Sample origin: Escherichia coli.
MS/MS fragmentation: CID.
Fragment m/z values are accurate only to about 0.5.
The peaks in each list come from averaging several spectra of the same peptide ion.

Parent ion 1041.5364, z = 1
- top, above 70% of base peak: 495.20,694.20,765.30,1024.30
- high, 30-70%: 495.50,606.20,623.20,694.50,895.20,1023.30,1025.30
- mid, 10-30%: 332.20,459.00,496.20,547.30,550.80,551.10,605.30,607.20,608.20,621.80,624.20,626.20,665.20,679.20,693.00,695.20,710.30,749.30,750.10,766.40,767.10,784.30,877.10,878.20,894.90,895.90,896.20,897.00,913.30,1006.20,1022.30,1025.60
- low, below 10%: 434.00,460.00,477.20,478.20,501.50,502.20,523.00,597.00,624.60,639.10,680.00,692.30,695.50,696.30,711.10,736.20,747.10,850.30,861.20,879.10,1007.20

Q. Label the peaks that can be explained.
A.
m/z 332.20: y3
m/z 495.20: y4
m/z 547.30: b5
m/z 606.20: y5-NH3
m/z 607.20: y5-NH3 isotope
m/z 623.20: y5
m/z 624.20: y5 isotope
m/z 692.30: b6-H2O
m/z 694.20: y6
m/z 710.30: b6
m/z 749.30: b7-H2O
m/z 765.30: y7
m/z 766.40: y7 isotope
m/z 895.20: b8
m/z 1023.30: prec-H2O

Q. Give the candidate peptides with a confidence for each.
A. YLAAQYGQK (prob. 99%)

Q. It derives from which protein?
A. Glutathione S-transferase GstB (gstB, P0ACA7), residues 74 to 82.